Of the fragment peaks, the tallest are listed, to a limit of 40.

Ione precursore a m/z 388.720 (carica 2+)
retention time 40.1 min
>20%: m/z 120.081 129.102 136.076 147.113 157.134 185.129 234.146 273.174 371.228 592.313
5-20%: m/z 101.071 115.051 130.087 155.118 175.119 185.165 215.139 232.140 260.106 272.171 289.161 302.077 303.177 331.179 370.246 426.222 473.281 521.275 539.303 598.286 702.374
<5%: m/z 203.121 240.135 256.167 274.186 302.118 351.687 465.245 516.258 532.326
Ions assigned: 147.113 = y1 +K | 234.146 = y2 +S | 521.275 = y5 +MGV | 592.313 = y6 +A | 185.129 = b2 +AI | 256.167 = b3 +A | 129.102 = y1-H2O | 130.087 = y1-NH3 | 426.222 = b5-H2O | 157.134 = a2 | 260.106 = int AMG
Proposed sequence: AIAMGVSK (probable, 95%)
Mods: none | Calculated mass: 775.4262 Da | Intensity explained: 50% | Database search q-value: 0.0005 | From protein: Fructose-1,6-bisphosphate aldolase, class II (BSQ49_08535, A0A3Q8CKL4) | Protein positions: 220-227 | Neutral mass: 775.425 Da | Residues the ladder does not order: A1-I2, M4-V6

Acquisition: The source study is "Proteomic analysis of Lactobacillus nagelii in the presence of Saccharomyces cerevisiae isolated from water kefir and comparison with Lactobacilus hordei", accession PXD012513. Conditions of this sample: organism: Liquorilactobacillus hordei; strain: TMW 1.1822; material: whole culture cells; treatment: none (single culture); time: 10 hour; medium: water kefir medium. The digest was prepared with trypsin. Instrument: Q Exactive HF; fragmentation: HCD.